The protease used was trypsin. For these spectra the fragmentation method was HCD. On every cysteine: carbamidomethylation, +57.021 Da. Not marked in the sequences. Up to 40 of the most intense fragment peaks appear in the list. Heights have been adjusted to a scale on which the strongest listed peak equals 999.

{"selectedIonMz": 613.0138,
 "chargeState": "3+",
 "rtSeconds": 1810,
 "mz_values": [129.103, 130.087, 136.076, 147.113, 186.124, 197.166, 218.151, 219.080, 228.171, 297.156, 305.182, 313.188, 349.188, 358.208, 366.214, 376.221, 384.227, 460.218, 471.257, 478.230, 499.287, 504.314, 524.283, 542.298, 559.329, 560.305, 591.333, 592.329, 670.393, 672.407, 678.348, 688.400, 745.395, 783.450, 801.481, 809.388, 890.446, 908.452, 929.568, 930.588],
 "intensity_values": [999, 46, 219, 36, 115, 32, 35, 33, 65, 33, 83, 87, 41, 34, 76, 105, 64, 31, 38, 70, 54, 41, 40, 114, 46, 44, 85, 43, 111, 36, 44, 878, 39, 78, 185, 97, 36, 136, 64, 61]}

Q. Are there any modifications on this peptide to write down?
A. The answer is no.

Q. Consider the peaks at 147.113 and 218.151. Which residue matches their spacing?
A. Subtraction gives 71.038, which matches the residue mass of alanine (A) (71.037).

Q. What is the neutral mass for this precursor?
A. In daltons, 1836.020, from (m/z − 1.00728) × 3.

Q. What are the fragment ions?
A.
129.103 y1-H2O
130.087 y1-NH3
136.076 Imm-Y
147.113 y1
186.124 internal-GK
218.151 y2
219.080 internal-SM
228.171 internal-VK
305.182 y3
313.188 internal-PSK
349.188 b3
358.208 y4-H2O
376.221 y4
384.227 internal-PSKA
460.218 b4-H2O
471.257 internal-PSKAS
478.230 b4
504.314 y5
670.393 y7-H2O
678.348 b6
688.400 y7
801.481 y8
809.388 b7
890.446 b8-H2O
908.452 b8
929.568 y9

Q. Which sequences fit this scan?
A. YGKELSMVKIPSKASAK
Confidence in the match: 99%